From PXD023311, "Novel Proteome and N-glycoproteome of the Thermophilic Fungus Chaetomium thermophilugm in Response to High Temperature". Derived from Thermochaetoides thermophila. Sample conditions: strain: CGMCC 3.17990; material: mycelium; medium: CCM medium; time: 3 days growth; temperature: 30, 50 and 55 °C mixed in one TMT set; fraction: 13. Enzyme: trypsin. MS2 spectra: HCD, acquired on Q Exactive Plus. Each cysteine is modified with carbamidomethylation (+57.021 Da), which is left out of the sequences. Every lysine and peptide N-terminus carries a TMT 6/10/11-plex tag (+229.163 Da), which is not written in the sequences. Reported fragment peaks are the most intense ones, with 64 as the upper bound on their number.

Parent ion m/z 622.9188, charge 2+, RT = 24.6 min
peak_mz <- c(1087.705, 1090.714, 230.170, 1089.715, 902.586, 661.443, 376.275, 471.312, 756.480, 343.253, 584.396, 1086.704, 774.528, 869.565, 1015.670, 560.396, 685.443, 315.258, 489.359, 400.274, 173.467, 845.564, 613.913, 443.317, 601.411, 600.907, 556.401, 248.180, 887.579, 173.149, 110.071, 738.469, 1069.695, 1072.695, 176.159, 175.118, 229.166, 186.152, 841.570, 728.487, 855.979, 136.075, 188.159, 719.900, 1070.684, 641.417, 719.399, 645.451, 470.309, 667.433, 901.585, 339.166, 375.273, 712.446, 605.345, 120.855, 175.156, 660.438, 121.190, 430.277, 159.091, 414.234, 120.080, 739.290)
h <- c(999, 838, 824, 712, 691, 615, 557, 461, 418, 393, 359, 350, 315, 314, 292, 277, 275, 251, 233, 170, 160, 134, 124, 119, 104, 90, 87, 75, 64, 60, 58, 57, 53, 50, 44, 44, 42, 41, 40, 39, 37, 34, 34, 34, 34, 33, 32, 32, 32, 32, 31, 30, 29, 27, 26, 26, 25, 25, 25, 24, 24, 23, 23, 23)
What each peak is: 376.275 y1, 489.359 y2, 560.396 y3, 661.443 y4, 774.528 y5, 845.564 y6, 902.586 y7, 343.253 b1, 400.274 b2, 471.312 b3, 584.396 b4, 685.443 b5, 756.480 b6, 869.565 b7, 667.433 b5-H2O, 738.469 b6-H2O, 315.258 a1, 443.317 a3, 556.401 a4, 728.487 a6, 841.570 a7, 613.913 precursor-H2O^2, 230.170 intact tag
Hits:
  LGAITAIK	confident, 99%
Error: -3.1 ppm; Share of listed intensity explained: 59%; Cleavages seen: 7 of 7; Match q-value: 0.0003; Protein: Uncharacterized protein (CTHT_0041650, G0SAB2); Location: 46-53; Protein's organism: Chaetomium thermophilum; Precursor neutral mass: 1243.823 Da; Order taken from the database: none